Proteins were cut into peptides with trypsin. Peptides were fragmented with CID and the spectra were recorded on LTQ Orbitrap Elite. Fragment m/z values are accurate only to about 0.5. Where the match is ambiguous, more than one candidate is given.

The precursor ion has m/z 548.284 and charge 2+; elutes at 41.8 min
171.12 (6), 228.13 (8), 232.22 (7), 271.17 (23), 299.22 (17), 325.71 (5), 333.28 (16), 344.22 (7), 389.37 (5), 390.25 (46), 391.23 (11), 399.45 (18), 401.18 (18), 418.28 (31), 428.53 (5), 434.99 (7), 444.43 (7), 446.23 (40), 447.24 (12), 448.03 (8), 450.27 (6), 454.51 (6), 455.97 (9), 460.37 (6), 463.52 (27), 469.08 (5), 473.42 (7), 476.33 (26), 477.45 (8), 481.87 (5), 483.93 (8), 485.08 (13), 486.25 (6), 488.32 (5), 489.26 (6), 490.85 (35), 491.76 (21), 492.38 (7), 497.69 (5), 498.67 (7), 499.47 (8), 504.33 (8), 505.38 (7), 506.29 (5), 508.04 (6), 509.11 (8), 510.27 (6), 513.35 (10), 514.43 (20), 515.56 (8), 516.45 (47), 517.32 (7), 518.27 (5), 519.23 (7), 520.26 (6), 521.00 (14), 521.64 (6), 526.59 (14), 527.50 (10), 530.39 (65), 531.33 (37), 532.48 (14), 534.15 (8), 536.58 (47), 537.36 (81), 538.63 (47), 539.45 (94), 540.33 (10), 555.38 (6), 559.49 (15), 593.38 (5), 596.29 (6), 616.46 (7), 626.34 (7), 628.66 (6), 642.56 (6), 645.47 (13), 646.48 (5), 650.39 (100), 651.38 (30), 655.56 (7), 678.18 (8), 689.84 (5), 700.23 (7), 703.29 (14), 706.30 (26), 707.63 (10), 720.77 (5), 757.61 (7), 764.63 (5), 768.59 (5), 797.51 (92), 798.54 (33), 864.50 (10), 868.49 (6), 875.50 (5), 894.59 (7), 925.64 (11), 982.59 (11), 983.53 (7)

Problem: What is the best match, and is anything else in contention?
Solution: {"LGGAFIM(+15.99)GTGR": "99%"}

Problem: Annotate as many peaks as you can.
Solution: 171.12: b2, 228.13: b3, 232.22: y2, 271.17: a4, 299.22: b4, 325.71: y6^2, 333.28: y3, 390.25: y4, 391.23: y4 13C, 399.45: y7^2, 446.23: b5, 447.24: b5 13C, 463.52: y9^2, 519.23: y5-18, 537.36: y5, 539.45: precursor-18^2, 559.49: b6, 650.39: y6, 651.38: y6 13C, 706.30: b7, 797.51: y7, 798.54: y7 13C, 864.50: b9, 868.49: y8, 925.64: y9, 982.59: y10, 983.53: y10 13C

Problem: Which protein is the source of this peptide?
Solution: NAD-dependent malic enzyme (maeB, A0AB74R6X8), residues 300 to 310; number of other genes with the same peptide: 2.

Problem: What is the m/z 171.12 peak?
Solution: m/z 171.12 is identified as b2, representing the first 2 residues (LG), charge 1+.

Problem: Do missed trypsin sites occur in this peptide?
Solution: The peptide contains none.